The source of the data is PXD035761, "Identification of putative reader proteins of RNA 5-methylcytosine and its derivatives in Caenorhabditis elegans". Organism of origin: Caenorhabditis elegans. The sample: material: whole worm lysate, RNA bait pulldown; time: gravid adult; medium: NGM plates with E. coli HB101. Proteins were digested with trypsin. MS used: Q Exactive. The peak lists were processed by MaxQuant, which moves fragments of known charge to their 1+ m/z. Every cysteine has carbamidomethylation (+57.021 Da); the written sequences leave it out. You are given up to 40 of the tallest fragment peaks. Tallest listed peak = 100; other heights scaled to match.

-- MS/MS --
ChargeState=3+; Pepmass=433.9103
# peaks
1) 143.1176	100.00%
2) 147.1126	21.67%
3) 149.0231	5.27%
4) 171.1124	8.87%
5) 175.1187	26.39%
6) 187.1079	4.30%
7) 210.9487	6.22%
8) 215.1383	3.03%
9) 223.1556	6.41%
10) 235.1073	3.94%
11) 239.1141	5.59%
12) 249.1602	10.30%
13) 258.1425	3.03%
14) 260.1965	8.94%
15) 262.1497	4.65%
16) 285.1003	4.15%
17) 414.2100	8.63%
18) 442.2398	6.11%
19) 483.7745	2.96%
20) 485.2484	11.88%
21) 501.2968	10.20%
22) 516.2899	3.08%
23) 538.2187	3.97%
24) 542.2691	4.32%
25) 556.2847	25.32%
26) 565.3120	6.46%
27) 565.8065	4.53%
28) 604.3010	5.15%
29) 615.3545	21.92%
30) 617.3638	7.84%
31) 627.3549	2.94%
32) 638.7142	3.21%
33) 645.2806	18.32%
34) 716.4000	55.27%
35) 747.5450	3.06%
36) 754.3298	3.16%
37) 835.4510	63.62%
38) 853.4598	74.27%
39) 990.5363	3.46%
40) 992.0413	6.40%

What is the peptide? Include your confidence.
GIYIHTVQNVR (prob. 99%)

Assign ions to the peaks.
175.1187 y1, 516.2899 y4, 615.3545 y5, 716.4000 y6, 853.4598 y7, 483.7745 y8^2+, 565.3120 y9^2+, 171.1124 b2, 835.4510 y7-H2O, 143.1176 a2, 239.1141 internal HT, 414.2100 internal YIH

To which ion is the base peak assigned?
The ion observed at m/z 143.1176 is a2. It represents the first 2 residues (GI), charge 1+, minus CO.

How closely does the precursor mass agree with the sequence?
Calculated m/z 433.9104 implies an error of -0.3 ppm.